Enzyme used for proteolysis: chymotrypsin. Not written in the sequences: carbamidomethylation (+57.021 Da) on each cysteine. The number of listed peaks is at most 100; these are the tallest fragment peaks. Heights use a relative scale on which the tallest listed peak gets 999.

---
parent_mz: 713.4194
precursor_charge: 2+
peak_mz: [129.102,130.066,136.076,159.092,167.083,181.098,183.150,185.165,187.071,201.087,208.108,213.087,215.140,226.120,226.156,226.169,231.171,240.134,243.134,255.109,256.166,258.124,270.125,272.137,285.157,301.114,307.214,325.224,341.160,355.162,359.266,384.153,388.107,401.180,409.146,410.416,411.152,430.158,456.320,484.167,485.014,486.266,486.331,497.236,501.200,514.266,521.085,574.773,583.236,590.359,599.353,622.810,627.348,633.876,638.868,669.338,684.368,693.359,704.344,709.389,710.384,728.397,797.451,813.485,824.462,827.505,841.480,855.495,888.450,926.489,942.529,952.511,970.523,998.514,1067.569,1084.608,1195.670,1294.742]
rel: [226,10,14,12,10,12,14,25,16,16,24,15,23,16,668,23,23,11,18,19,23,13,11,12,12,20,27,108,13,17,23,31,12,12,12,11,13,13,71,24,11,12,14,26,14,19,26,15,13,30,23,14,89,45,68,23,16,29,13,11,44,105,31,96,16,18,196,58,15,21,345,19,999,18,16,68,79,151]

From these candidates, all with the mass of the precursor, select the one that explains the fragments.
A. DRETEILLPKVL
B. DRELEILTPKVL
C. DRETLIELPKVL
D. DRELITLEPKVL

DRELITLEPKVL, option D. b and y ions matched: 9 for A, 10 for B, 10 for C and 13 for D.

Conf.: secure
Identified fragments: b8+ = 970.523, int(PK) = 226.156, a8+ = 942.529, b7+ = 841.480, b11+ = 1294.742, int(PKV) = 325.224, b6+ = 728.397, a7+ = 813.485, b5+ = 627.348, b10+ = 1195.670, y4+ = 456.320, b11-H2O++ = 638.868, b6-H2O+ = 710.384, b3-NH3+ = 384.153, b4-NH3+ = 497.236, y3+ = 359.266, a5+ = 599.353, int(IT) = 215.140, y2+ = 231.171, b4+ = 514.266, b2-NH3+ = 255.109, b8-H2O+ = 952.511, int(EL) = 243.134, b9+ = 1067.569, a4+ = 486.266, b2+ = 272.137, b3+ = 401.180